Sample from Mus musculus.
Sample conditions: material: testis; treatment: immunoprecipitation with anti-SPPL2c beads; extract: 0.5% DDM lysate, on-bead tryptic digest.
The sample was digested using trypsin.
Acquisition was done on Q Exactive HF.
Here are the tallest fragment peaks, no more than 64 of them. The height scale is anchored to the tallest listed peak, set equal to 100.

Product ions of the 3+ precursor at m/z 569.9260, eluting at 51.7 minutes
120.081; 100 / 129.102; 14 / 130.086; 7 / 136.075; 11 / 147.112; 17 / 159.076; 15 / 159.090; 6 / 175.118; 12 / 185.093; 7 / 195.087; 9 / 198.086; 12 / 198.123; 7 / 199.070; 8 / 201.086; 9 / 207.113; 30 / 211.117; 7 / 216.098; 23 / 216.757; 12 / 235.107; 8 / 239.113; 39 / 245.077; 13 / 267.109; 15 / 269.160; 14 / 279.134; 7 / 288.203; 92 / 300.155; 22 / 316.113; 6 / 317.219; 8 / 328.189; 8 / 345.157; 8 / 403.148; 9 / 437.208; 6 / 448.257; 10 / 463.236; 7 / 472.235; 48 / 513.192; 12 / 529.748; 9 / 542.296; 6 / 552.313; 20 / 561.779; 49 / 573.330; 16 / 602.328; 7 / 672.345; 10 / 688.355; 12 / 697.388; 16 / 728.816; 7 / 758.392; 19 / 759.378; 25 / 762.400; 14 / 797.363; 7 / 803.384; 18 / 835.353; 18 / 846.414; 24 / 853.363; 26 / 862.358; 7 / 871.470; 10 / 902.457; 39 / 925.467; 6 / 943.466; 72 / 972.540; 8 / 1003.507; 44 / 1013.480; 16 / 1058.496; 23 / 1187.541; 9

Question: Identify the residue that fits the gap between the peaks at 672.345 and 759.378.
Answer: Gap of 87.033 observed, consistent with residue mass 87.032 for serine (S).

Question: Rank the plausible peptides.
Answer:
#1 FSQSAEDPSSSHMGIK (99%)

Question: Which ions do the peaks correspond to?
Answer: imm F 120.081 | y1-18 129.102 | y1-17 130.086 | y1 147.112 | a2 207.113 | b2 235.107 | int AED 316.113 | y3 317.219 | b3-18 345.157 | int SAED 403.148 | y4 448.257 | y9-18^2 463.236 | y9^2 472.235 | y10^2 529.748 | y6 672.345 | y14-17^2 728.816 | y7 759.378 | y8 846.414 | b8 862.358 | y9-18 925.467 | y9 943.466 | y10 1058.496 | y11 1187.541
Likely also present: HTVDDGLDIR, 2+, precursor 570.79. Ions: y1 175.118 | b2 239.113 | y2 288.203 | y5 573.330 | y6 688.355 | y7 803.384 | b8 853.363 | y8 902.457 | y9 1003.507